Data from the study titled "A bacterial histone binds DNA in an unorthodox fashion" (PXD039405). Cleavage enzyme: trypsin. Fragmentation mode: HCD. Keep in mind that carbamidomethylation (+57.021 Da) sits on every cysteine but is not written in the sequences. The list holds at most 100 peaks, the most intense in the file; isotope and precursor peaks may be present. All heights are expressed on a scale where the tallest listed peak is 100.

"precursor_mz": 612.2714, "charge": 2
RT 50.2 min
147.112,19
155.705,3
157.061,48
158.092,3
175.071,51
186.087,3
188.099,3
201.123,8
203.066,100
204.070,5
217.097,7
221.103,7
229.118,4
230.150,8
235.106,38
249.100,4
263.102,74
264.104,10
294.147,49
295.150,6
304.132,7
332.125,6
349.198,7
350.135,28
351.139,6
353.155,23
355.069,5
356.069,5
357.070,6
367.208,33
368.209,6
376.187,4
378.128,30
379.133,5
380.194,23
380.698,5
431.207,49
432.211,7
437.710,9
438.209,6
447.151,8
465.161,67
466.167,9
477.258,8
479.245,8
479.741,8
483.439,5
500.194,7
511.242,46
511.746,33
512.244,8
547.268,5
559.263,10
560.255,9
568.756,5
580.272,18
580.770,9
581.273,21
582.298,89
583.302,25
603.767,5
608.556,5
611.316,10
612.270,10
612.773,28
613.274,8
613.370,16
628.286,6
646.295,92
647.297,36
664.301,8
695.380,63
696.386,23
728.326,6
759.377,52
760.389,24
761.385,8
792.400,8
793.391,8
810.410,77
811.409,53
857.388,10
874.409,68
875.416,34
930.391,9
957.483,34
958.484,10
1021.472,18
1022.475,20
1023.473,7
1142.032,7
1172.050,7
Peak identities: 203.07 = b2; 646.30 = y5; 582.30 = y5-CH4SO; 810.41 = y7-CH4SO; 263.10 = internal DF; 874.41 = y7; 465.16 = b4; 695.38 = y6-CH4SO; 811.41 = y7-CH4SO+i; 759.38 = y6; 175.07 = a2; 294.15 = y2; 431.21 = y3; 511.24 = y8²⁺; 235.11 = internal DF-CO; 647.30 = y5+i; 875.42 = y7+i; 957.48 = y8-CH4SO; 511.75 = y8²⁺+i; 367.21 = y3-CH4SO; 378.13 = internal DFD; 350.14 = b3; 583.30 = y5-CH4SO+i; 380.19 = y6²⁺; 696.39 = y6-CH4SO+i; 353.16 = internal SQH; 1022.48 = y8+i; 147.11 = y1; 580.27 = precursor-CH4SO²⁺; 1021.47 = y8; 857.39 = y7-NH3; 612.27 = precursor²⁺; 958.48 = y8-CH4SO+i; 264.10 = internal DF+i; 559.26 = y4; 580.77 = precursor-CH4SO²⁺+i; 437.71 = y7²⁺; 466.17 = b4+i; 930.39 = b8; 479.25 = y8-CH4SO²⁺; 201.12 = internal LS; 447.15 = b4-H2O; 230.15 = y2-CH4SO; 512.24 = y8²⁺+2i; 1023.47 = y8+2i; 432.21 = y3+i; 500.19 = internal SQHM[Oxidation]; 628.29 = y5-H2O; 332.13 = b3-H2O; 351.14 = b3+i; 438.21 = y7²⁺+i; 295.15 = y2+i; 368.21 = y3-CH4SO+i; 204.07 = b2+i; 380.70 = y6²⁺+i; 379.13 = internal DFD+i; 568.76 = y9²⁺; 376.19 = internal FDL; 229.12 = internal DL
Leading candidate: SDFDLSQHM[Oxidation]K, very high, 99%
Molecular formula: C51H78N14O19S
Intensity explained: 84%
Bonds covered: 9 of 9
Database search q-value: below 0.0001
Source protein: Glycine--tRNA ligase (glyQS, Q6MNT9)
Position in protein: 273-282
Taxon: Bdellovibrio bacteriovorus
Measured neutral mass: 1222.528 Da
Residues whose order the peaks leave open: none